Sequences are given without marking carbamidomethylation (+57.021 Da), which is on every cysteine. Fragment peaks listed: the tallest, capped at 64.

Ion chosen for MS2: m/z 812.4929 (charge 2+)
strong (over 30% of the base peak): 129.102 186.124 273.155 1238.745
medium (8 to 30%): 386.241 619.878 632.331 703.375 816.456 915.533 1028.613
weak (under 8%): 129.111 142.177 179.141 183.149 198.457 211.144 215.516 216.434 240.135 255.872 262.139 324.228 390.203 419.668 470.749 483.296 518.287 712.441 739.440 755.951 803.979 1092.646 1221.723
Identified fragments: 1238.745 [y11], 129.102 [y1-H2O], 186.124 [int. GK], 273.155 [int. SGK], 703.375 [y6], 816.456 [y7], 915.533 [y8], 386.241 [b4], 1028.613 [y9], 632.331 [y5], 619.878 [y11++], 755.951 [y14++], 1221.723 [y11-NH3], 739.440 [b14++], 518.287 [y4], 712.441 [y13++], 262.139 [y2], 803.979 [parent-NH3++], 390.203 [y3], 240.135 [b3-H2O], 211.144 [int. PI], 483.296 [b5], 324.228 [int. PIL], 183.149 [int. PI-CO]
Sequences that fit:
- ISGKPILVLANKQDK | 99%
Molecular formula: C73H130N20O21
Precursor mass error: -0.4 ppm
Measured neutral mass: 1622.971 Da

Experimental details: Sample origin: Homo sapiens. Enzyme: trypsin. The experiment used HCD for fragmentation.